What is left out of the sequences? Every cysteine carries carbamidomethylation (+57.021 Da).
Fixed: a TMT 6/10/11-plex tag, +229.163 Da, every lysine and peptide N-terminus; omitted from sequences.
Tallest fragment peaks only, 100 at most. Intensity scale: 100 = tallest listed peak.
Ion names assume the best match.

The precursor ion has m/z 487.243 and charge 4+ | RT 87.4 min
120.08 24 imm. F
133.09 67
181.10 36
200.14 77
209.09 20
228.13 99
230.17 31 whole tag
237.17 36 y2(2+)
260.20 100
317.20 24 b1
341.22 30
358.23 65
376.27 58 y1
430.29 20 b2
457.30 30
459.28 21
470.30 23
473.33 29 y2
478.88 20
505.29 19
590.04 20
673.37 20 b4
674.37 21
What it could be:
1. SLENPT(+79.97)PPFT(+79.97)PK [fairly high]
Formula: C77[13C]8H136N16[15N]2O29P2
Monoisotopic mass: 1944.9405 Da
Share of listed intensity explained: 27%
Cleavages seen: 5 of 11
Protein: Rho guanine nucleotide exchange factor 11 (Arhgef11, Q68FM7)
Protein positions: 693-704
Precursor neutral mass: 1944.943 Da
Order taken from the database: E3-N4, P5-T10

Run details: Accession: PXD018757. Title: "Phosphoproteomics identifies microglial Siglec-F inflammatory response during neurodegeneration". Taxonomy: Mus musculus. Sample conditions: method: TMT labelled, phosphopeptide enrichment, LC-MS/MS. The protease here was trypsin. Precursor fragmentation: HCD.